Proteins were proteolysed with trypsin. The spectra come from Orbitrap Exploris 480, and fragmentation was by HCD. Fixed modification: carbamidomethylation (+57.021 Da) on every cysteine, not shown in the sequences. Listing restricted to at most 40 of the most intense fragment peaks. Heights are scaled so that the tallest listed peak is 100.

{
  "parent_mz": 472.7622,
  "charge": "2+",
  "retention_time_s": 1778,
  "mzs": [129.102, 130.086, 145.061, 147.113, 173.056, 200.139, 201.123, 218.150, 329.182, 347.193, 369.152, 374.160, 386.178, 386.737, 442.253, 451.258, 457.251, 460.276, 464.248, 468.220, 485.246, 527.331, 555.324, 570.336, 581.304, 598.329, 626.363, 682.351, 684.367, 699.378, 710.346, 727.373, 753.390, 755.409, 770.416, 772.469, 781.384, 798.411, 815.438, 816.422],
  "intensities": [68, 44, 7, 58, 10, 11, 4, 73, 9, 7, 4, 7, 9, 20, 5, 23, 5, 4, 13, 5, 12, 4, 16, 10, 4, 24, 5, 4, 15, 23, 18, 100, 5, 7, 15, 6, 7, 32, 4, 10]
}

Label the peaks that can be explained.
147.113 (y1 +K) | 218.150 (y2 +A) | 347.193 (y3 +E) | 460.276 (y4 +I) | 772.469 (y7 +GRV) | 386.737 (y7^2) | 173.056 (b1 +[Carbamyl]-E) | 386.178 (b3 +GR) | 485.246 (b4 +V) | 598.329 (b5 +I) | 727.373 (b6 +E) | 798.411 (b7 +A) | 129.102 (y1-H2O) | 130.086 (y1-NH3) | 200.139 (y2-H2O) | 201.123 (y2-NH3) | 329.182 (y3-H2O) | 369.152 (b3-NH3) | 468.220 (b4-NH3) | 581.304 (b5-NH3) | 710.346 (b6-NH3) | 781.384 (b7-NH3) | 145.061 (a1) | 457.251 (a4) | 570.336 (a5) | 699.378 (a6) | 770.416 (a7) | 464.248 (prec-NH3^2)

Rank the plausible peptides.
[Carbamyl]-EGRVIEAK (fairly high)

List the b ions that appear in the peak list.
b1, b3, b4, b5, b6 and b7.